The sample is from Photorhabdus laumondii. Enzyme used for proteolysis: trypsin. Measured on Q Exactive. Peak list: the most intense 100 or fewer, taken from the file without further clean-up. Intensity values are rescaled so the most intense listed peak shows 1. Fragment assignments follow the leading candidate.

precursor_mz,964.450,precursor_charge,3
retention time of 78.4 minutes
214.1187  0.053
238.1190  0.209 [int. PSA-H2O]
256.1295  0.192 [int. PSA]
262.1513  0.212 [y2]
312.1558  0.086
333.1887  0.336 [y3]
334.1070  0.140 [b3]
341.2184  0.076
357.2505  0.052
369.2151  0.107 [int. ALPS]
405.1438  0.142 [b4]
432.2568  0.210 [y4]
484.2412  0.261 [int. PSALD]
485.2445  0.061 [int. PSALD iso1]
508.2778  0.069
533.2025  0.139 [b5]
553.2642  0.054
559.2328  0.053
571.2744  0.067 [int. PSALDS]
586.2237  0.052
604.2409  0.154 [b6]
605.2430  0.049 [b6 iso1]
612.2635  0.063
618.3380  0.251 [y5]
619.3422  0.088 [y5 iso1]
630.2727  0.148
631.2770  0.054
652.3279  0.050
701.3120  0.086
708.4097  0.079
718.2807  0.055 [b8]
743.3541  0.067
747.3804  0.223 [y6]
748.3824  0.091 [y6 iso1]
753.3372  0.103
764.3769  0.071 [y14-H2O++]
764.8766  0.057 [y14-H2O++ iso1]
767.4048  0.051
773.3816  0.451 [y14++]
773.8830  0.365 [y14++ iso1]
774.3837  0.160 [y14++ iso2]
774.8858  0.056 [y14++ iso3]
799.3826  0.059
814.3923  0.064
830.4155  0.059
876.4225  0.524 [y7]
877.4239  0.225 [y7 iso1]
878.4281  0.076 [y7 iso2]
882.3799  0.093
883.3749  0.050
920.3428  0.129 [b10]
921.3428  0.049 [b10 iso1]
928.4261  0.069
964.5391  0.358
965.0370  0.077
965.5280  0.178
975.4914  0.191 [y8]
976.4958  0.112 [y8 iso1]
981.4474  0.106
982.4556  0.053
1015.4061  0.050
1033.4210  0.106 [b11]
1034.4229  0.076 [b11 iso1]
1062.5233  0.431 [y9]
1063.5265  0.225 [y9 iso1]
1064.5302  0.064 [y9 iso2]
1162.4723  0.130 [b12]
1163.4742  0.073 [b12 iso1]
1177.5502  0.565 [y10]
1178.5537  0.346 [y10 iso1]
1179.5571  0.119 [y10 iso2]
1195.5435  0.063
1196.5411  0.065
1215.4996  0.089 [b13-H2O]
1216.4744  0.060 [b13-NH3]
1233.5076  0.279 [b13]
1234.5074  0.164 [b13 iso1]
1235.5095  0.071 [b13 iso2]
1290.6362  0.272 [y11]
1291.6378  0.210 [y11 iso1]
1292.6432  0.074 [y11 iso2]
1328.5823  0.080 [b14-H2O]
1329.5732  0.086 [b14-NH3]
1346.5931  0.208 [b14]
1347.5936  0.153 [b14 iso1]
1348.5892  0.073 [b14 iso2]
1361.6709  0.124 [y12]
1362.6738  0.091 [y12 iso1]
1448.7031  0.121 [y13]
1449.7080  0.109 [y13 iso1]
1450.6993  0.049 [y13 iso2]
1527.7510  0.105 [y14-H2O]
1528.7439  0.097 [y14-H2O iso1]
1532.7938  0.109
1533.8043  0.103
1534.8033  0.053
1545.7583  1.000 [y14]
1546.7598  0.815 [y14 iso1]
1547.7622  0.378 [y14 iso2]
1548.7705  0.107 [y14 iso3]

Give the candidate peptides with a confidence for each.
SDMAQAGGSDIEALPSALDSVEEWVASR - 99%